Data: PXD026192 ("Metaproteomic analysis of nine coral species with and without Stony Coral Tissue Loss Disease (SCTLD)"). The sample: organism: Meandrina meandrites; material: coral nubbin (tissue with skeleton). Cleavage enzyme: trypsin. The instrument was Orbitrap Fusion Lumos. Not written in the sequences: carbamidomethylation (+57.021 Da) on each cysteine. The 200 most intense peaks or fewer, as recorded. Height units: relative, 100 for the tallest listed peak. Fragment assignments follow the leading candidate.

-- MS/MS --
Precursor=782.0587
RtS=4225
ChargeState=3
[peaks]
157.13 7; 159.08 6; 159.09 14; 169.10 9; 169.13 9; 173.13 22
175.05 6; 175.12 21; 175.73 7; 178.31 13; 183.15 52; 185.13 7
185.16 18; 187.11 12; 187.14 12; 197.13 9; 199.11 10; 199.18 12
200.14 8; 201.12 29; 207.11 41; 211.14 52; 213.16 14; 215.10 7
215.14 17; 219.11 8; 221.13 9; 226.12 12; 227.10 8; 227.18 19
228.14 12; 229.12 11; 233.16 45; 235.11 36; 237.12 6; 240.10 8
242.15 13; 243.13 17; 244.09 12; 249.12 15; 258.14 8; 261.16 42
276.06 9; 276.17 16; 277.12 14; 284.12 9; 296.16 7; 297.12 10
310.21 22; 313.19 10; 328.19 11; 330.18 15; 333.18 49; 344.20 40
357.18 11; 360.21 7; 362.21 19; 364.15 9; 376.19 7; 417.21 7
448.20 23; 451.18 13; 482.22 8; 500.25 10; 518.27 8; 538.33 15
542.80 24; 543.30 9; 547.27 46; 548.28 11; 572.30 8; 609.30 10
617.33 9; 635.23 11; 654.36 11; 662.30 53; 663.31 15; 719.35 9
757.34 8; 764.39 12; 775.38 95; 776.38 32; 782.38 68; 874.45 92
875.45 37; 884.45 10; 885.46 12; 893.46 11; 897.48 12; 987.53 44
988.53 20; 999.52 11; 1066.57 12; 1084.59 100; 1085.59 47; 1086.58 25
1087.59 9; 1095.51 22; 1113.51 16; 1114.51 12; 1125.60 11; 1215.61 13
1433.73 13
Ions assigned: 333.18 y3 +GEK | 448.20 y4 +D | 547.27 y5 +V | 662.30 y6 +D | 775.38 y7 +L | 874.45 y8 +V | 987.53 y9 +L | 1084.59 y10 +P | 542.80 y10^2 | 1433.73 y13 +SDF | 261.16 b2 +LF | 362.21 b3 +T | 1113.51 b10 | 258.14 y2-H2O | 1066.57 y10-H2O | 344.20 b3-H2O | 617.33 b6-H2O | 764.39 b7-H2O | 1095.51 b10-H2O | 233.16 a2 | 169.10 internal VS-H2O | 173.13 internal TV-CO | 183.15 internal PL-CO | 185.16 internal LV-CO | 187.11 internal VS | 201.12 internal TV | 207.11 internal SF-CO | 211.14 internal PL | 213.16 internal LV | 215.10 internal DV | 221.13 internal FT-CO | 229.12 internal LD | 235.11 internal SF | 249.12 internal FT | 277.12 internal FE | 310.21 internal PLV | 328.19 internal VLD | 364.15 internal SFE | 451.18 internal SSFE | 538.33 internal PLVLD | 543.30 y10^2 iso1 | 548.28 y5 iso1 | 663.31 y6 iso1 | 776.38 y7 iso1 | 875.45 y8 iso1 | 988.53 y9 iso1 | 1085.59 y10 iso1 | 1086.58 y10 iso2 | 1087.59 y10 iso3 | 1114.51 b10 iso1
Top hit: LFTVSSFESDFPLVLDVDGEK (prob. 99%)
PTMs: none | Formula: C108H162N22O36 | Theoretical neutral mass: 2343.1522 Da | Error: +0.9 ppm | Matched intensity: 69% | Bonds covered: 12 of 20 | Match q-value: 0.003 | Precursor neutral mass: 2343.154 Da | Order not shown by the fragments: L1-F2, V4-E8, S9-D10, G19-K21